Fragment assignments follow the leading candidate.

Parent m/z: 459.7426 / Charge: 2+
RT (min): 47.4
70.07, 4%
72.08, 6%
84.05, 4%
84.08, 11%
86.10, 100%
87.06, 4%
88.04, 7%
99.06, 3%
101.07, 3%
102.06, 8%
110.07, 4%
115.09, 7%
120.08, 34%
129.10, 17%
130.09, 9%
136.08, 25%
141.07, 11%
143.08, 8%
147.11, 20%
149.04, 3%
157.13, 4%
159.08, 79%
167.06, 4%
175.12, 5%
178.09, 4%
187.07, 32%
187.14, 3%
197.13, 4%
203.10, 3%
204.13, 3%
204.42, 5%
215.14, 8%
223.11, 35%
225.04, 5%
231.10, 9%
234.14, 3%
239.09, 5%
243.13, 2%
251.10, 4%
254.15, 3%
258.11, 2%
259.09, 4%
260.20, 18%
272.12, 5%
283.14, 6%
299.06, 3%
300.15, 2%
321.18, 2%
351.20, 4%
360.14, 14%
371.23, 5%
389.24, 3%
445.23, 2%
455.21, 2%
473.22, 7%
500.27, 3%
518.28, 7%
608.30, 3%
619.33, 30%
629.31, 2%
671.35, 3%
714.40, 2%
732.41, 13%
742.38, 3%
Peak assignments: 147.11: y1 | 260.20: y2 | 389.24: y3 | 518.28: y4 | 619.33: y5 | 732.41: y6 | 187.07: b2 | 300.15: b3 | 129.10: y1-H2O | 130.09: y1-NH3 | 371.23: y3-H2O | 500.27: y4-H2O | 714.40: y6-H2O | 88.04: a1 | 159.08: a2 | 187.14: LT-CO internal | 197.13: LT-H2O internal | 203.10: TE-CO internal | 215.14: LT internal | 231.10: TE internal | 243.13: EI internal | 259.09: EE internal | 360.14: TEE internal | 473.22: LTEE internal | 84.05: imm(E-H2O) | 84.08: imm(K-NH3) | 86.10: imm(L/I) | 102.06: imm(E)
Peptide call: DALTEEIK
Match confidence: confident, 99%
Could also be: nothing close
Elemental formula: C39H67N9O16
Calculated mass: 917.4706 Da
Precursor mass error: +0.1 ppm
Matched intensity: 65%

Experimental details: The protein sample was treated with trypsin for digestion. Instrument = Q Exactive.